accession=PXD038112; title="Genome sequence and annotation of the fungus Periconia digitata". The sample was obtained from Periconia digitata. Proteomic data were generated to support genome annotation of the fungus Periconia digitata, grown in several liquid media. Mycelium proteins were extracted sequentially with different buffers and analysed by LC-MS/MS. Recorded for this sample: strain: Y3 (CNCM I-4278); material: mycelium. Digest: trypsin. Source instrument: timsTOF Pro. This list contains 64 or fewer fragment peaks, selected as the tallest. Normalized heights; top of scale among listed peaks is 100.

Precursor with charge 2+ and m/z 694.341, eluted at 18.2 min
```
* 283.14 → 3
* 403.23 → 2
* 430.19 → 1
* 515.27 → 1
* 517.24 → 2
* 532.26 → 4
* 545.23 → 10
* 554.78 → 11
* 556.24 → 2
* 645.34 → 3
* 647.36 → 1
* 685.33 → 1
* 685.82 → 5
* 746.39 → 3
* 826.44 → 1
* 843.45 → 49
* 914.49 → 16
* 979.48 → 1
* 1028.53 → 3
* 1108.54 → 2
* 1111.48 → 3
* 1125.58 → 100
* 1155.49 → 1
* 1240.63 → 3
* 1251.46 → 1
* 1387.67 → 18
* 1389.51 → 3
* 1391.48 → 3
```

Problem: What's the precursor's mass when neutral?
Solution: 1386.667 Da = 2 × (m/z − 1.00728).

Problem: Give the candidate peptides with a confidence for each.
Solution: {"FDPNAPTIEQQK": "99%"}

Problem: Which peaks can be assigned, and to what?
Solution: 283.14 [internal PNA], 403.23 [y3], 517.24 [a5], 532.26 [y4], 545.23 [b5], 554.78 [y10-NH3²⁺], 645.34 [y5], 685.33 [precursor-H2O²⁺], 685.82 [precursor-NH3²⁺], 746.39 [y6], 826.44 [y7-NH3], 843.45 [y7], 914.49 [y8], 1028.53 [y9], 1108.54 [y10-NH3], 1125.58 [y10], 1240.63 [y11], 1387.67 [precursor]